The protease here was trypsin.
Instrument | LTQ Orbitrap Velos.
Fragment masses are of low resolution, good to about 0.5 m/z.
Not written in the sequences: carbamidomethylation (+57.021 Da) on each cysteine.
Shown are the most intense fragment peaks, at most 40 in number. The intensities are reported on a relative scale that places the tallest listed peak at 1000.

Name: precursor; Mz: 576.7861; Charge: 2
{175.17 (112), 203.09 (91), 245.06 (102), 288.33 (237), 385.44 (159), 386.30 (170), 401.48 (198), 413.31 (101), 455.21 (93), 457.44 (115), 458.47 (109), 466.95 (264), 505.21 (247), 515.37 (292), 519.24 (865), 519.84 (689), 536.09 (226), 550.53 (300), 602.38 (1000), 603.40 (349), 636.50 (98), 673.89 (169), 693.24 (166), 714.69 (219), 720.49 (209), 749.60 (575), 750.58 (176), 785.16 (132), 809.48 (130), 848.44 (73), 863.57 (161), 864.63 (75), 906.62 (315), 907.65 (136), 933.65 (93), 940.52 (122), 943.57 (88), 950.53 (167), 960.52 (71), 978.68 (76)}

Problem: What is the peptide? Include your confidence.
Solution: SDSNFSNLIR - high

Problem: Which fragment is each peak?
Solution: 175.17 = y1 or a2 | 203.09 = b2 | 288.33 = y2 | 386.30 = b4-H2O | 401.48 = y3 | 515.37 = y4 | 602.38 = y5 | 603.40 = y5 M+1 | 749.60 = y6 | 750.58 = y6 M+1 | 848.44 = b8-NH3 | 863.57 = y7 | 864.63 = y7 M+1 | 933.65 = y8-NH3 | 950.53 = y8 | 960.52 = b9-H2O | 978.68 = b9

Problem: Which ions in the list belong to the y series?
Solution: y2, y3, y4, y5, y6, y7 and y8.

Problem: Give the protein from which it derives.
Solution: Homeodomain-interacting protein kinase 4 (Hipk4, Q3V016), residues 498 to 507.

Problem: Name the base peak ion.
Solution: m/z 602.38: y5, the last 5 residues (SNLIR), charge 1+.